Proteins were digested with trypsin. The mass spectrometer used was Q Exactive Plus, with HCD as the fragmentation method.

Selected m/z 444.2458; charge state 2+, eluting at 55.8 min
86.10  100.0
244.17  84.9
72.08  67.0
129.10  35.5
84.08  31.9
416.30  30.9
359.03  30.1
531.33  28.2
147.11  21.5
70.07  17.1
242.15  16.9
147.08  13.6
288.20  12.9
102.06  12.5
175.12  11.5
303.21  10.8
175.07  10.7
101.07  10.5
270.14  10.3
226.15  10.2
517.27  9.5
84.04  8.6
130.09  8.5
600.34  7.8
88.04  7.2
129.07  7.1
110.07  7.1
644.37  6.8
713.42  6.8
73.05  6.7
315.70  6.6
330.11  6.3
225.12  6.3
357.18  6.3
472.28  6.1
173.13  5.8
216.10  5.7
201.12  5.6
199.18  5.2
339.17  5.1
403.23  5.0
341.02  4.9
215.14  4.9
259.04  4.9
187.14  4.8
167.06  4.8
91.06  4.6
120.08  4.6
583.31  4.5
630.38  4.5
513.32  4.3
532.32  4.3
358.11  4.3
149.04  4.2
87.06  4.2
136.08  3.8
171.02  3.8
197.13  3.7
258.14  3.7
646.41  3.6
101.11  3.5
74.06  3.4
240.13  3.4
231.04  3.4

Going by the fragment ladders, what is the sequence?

The 2+ precursor ion, m/z 444.2458, has neutral mass 886.477 Da.

Start at 19.018 (water plus a proton) and follow the y series from the C-terminus:
y1 147.11: +128.09 = K
y2 244.17: +97.06 = P
y4 472.28: +228.11 = perhaps D + L/I, or E + V, or M + P (order unknown)
y5 600.34: +128.06 = Q
y6 713.42: +113.08 = L/I
The last y ion falls 174.06 short of MH+, which corresponds to perhaps S + S

Combined: [gap 174.06]LQ[gap 228.11]PK. These steps give only the mass of each gap. Any L could be I.

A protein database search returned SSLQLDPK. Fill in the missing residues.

- SS: calculated 174.064, observed 174.06
- LD: calculated 228.111, observed 228.11
The peptide's calculated mass is 886.476 Da.

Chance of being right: 0.99
Fragment ions: 147.11 [y(1)], 244.17 [y(2)], 472.28 [y(4)], 600.34 [y(5)], 713.42 [y(6)], 175.07 [b(2)], 129.10 [y(1)-H2O], 130.09 [y(1)-NH3], 226.15 [y(2)-H2O], 583.31 [y(5)-NH3], 270.14 [b(3)-H2O], 147.08 [a(2)], 357.18 [internal QLD], 70.07 [immonium P], 84.04 [immonium Q-NH3], 84.08 [immonium K-NH3], 86.10 [immonium L/I], 88.04 [immonium D], 101.07 [immonium Q], 101.11 [immonium K]